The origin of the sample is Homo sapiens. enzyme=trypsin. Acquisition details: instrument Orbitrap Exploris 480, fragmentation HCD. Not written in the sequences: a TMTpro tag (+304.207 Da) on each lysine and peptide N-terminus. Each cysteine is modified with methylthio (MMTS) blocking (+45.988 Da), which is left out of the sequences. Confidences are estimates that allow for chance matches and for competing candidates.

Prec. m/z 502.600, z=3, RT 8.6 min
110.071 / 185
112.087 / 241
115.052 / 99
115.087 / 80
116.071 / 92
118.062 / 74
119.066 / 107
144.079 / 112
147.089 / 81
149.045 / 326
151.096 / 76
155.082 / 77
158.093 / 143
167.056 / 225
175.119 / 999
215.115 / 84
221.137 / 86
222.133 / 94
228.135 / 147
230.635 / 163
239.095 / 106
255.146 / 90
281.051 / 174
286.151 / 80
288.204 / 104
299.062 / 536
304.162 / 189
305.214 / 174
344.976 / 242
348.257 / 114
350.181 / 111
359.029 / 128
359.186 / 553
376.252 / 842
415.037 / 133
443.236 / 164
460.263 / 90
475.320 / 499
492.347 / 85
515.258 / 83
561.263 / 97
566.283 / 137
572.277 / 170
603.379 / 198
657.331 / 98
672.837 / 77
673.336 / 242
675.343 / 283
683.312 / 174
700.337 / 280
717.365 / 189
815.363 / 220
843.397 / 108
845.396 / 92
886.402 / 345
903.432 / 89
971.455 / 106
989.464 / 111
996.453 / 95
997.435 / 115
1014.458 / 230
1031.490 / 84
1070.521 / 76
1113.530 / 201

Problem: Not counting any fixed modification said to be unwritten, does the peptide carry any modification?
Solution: None to report.

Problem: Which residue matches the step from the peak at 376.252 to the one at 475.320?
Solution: The two peaks differ by 99.068; this matches valine (V), residue mass 99.068.

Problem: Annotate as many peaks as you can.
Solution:
175.119: y(1)
304.162: y(2)
460.263: y(3)
230.635: y(3)^2
717.365: y(5)
359.186: y(5)^2
903.432: y(7)
1031.490: y(8)
376.252: b(1)
475.320: b(2)
603.379: b(3)
158.093: y(1)-NH3
286.151: y(2)-H2O
443.236: y(3)-NH3
572.277: y(4)-NH3
700.337: y(5)-NH3
350.181: y(5)-H2O^2
815.363: y(6)-NH3
886.402: y(7)-NH3
1014.458: y(8)-NH3
1113.530: y(9)-NH3
348.257: a(1)
228.135: int(VQ)
112.087: immonium R-NH3
305.214: cleaved tag

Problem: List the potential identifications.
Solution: AVQADQERER
Match confidence: firm
Other candidates: none

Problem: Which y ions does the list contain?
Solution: y1, y2, y3, y5, y7 and y8.